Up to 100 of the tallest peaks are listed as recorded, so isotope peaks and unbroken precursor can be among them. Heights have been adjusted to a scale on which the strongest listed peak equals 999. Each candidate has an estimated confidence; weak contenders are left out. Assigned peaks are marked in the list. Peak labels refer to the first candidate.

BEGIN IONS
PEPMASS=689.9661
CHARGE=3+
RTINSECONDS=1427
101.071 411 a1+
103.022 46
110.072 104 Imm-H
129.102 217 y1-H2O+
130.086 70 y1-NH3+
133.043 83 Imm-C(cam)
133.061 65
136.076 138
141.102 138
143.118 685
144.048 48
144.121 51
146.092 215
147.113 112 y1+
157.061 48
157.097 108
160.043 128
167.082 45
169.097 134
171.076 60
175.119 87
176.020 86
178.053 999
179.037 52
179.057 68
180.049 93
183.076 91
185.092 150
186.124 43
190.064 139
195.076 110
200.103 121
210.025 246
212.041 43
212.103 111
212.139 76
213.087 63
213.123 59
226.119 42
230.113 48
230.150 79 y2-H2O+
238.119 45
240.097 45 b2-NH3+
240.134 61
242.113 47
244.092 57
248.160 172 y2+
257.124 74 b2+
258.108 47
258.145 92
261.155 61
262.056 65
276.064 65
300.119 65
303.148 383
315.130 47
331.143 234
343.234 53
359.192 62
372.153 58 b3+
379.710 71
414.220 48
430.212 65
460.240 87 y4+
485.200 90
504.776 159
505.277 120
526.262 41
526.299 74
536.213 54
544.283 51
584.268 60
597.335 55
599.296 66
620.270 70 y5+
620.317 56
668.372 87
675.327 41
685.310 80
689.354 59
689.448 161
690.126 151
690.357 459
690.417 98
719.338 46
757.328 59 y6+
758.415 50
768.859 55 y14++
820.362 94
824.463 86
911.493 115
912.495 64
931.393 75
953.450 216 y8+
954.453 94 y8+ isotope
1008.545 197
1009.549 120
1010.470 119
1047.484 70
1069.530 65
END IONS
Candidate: [Carbamidomethyl]-AQDC[Carbamidomethyl]PDSANVPVHC[Carbamidomethyl]PDTK
Est. probability: 0.50
Also possible: AQD[Carbamidomethyl]C[Carbamidomethyl]PDSANVPVHC[Carbamidomethyl]PDTK 0.15
The site of the modification is ambiguous.
Measured neutral mass: 2066.876 Da

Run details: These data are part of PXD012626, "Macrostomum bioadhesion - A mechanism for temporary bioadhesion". The sample under study is from Macrostomum lignano. Sample details: strain: DV1; material: adhesive footprints. Cleaved with trypsin. The spectra come from Q Exactive, and fragmentation was by HCD.